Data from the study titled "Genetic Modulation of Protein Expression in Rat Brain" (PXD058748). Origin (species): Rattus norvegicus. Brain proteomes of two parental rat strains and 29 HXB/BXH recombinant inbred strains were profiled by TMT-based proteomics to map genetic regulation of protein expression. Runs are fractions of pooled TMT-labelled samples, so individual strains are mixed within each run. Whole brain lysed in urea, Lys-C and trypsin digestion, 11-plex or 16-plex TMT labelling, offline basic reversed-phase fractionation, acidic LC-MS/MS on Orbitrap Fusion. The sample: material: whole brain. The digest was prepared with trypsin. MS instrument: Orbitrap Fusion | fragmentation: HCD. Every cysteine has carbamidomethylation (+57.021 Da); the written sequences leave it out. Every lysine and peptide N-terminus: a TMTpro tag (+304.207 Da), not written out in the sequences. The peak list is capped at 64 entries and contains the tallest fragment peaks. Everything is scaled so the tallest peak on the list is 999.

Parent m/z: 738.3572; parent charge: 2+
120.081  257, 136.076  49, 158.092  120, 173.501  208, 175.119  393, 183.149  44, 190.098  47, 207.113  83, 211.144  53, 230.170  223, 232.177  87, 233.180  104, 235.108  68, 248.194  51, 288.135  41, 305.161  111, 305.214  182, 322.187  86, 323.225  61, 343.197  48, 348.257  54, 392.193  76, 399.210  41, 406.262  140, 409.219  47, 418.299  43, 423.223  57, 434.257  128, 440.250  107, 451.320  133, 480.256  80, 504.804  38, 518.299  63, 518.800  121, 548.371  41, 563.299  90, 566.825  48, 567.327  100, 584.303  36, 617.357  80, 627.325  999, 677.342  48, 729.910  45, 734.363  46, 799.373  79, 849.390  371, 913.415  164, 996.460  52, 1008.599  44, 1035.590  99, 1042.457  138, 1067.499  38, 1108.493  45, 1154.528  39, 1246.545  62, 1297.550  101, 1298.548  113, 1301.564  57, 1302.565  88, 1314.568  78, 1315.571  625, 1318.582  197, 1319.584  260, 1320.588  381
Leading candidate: EENGDFASFR (secure, 99%)
Modifications: only the fixed ones
Error: -1.0 ppm
Bond coverage: 9 of 9
Observed mass: 1474.700 Da
Stretches of unproven order: none
Assigned peaks: 175.12 is y1, 322.19 is y2, 409.22 is y3, 480.26 is y4, 627.33 is y5, 799.37 is y7, 913.42 is y8, 1042.46 is y9, 434.26 is b1, 563.30 is b2, 677.34 is b3, 734.36 is b4, 849.39 is b5, 996.46 is b6, 1067.50 is b7, 1154.53 is b8, 158.09 is y1-NH3, 305.16 is y2-NH3, 392.19 is y3-NH3, 406.26 is a1, 207.11 is internal SF-CO, 235.11 is internal SF, 120.08 is immonium F, 305.21 is tag ion